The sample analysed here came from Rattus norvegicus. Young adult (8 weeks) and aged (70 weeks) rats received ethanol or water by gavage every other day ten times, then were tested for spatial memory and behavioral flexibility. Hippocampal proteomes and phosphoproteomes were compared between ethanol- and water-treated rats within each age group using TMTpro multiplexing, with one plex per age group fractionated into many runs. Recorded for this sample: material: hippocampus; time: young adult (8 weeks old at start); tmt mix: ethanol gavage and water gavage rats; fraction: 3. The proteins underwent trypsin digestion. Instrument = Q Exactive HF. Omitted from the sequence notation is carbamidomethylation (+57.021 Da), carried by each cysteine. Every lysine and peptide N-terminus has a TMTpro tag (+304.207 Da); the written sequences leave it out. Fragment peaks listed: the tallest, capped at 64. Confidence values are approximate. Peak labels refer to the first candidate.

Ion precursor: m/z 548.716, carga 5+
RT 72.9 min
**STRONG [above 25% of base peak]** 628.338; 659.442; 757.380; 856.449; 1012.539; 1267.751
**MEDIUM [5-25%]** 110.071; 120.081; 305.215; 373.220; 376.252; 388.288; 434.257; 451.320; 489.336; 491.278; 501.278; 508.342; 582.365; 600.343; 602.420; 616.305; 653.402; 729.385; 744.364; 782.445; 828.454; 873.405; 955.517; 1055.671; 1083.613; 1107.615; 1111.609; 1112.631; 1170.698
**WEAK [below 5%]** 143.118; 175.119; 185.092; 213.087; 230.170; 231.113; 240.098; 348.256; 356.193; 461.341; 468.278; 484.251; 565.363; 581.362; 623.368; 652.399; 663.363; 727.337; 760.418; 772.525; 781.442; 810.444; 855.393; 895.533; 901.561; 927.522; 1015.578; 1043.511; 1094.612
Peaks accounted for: {"451.32": "y1", "508.34": "y2", "623.37": "y3", "1055.67": "y4", "1170.70": "y5", "1267.75": "y6", "434.26": "b1", "491.28": "b2", "628.34": "b3", "757.38": "b4", "856.45": "b5", "955.52": "b6", "1012.54": "b7", "1111.61": "b8", "1107.62": "b15-H2O(2+)", "600.34": "a3", "729.39": "a4", "828.45": "a5", "927.52": "a6", "1083.61": "a8", "185.09": "int(PD-CO)", "213.09": "int(PD)", "663.36": "int(DKD)", "760.42": "int(PDKD)", "110.07": "imm. H", "120.08": "imm. F", "305.22": "cleaved tag"}
First choice: EGHEVVGVFTIPDKDGK (prob. 99%)
Modified residues: only the fixed ones
Elemental formula: C105[13C]21H202N24[15N]6O36
Calculated monoisotopic mass: 2738.5425 Da
Intensity explained: 65%
Bonds covered: 14 of 16
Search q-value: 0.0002
Precursor neutral mass: 2738.544 Da